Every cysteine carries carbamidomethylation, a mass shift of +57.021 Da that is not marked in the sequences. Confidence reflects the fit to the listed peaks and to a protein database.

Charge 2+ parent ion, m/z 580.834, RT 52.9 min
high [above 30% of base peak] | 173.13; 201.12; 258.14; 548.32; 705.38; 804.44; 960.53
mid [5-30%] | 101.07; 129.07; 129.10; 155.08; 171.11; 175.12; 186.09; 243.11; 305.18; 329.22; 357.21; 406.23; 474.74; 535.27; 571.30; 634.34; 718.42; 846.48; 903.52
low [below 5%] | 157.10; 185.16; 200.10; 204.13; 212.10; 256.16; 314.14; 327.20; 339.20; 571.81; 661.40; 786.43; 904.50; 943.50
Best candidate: SLGVVAVETTGK, 90%
Chemical formula: C50H89N13O18
Calculated monoisotopic mass: 1159.6449 Da
Explained intensity: 76%
Bonds covered: 9 of 11
Protein match: GrpE protein homolog (AXG93_2772s1130, A0A176WGI7)
Position in protein: 224-235
Precursor neutral mass: 1159.653 Da
Labelled peaks:
129.10	y1-H2O
157.10	GV internal
171.11	LG internal
173.13	a2
201.12	b2
204.13	y2
256.16	GVV internal
258.14	b3
305.18	y3
327.20	GVVA internal
329.22	a4
339.20	b4-H2O
357.21	b4
406.23	y4
535.27	y5
634.34	y6
705.38	y7
786.43	y8-H2O
804.44	y8
903.52	y9
943.50	y10-NH3
960.53	y10
Probable co-eluting peptide: AGAGGQGLPLYR (2+), giving b2 129.07, y1 175.12, b3 200.10, b5 314.14, y4 548.32, y5 661.40, y6 718.42, y7 846.48

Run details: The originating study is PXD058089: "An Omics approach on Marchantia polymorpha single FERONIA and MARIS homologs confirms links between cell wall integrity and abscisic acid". The sample comes from Marchantia polymorpha. Sample details: run type: fraction series; material: thallus with rhizoids; pooled conditions: Tak-1, Tak-2, Mpfer-1, Mpmri-1; extract: strong cation exchange fractionation; fraction: SCX fraction 5. Digestion: trypsin. These are HCD spectra acquired on Q Exactive Plus.